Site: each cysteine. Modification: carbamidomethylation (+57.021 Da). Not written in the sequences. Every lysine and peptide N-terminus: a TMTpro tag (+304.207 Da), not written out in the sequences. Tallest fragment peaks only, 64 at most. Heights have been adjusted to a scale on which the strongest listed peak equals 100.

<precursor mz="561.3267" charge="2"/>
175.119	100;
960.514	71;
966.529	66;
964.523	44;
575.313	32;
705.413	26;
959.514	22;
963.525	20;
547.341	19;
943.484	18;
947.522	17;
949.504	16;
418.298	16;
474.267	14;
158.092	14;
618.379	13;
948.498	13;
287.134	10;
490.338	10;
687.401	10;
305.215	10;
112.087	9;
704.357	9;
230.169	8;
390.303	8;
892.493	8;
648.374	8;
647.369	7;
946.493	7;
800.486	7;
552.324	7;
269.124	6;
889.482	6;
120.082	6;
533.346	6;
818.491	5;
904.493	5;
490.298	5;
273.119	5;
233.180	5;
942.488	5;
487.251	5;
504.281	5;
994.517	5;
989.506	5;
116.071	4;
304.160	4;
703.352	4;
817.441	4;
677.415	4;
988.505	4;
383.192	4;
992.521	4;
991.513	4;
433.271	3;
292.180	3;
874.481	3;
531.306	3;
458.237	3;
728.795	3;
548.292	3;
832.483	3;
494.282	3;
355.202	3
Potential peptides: {"LEASIER": "80%", "IEASLER": "20%"}
Ion assignments (top candidate): imm R-NH3 112.087 | y1-NH3 158.092 | y1 175.119 | y2-NH3 287.134 | y2 304.160 | cleaved tag 305.215 | a1 390.303 | b1 418.298 | y4-NH3 487.251 | y4 504.281 | b2 547.341 | precursor-H2O 2+ 552.324 | y5 575.313 | b3 618.379 | a4 677.415 | b4-H2O 687.401 | y6 704.357 | b4 705.413 | b5-H2O 800.486 | b5 818.491

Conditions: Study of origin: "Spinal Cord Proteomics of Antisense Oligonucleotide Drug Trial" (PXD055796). The sample analysed here came from Homo sapiens. Sample conditions: run type: fraction series; material: spinal cord tissue; extract: high-pH reversed-phase peptide fraction; fraction: 56. The digestion used trypsin. The measurements used Orbitrap Astral as the mass spectrometer and HCD for fragmentation.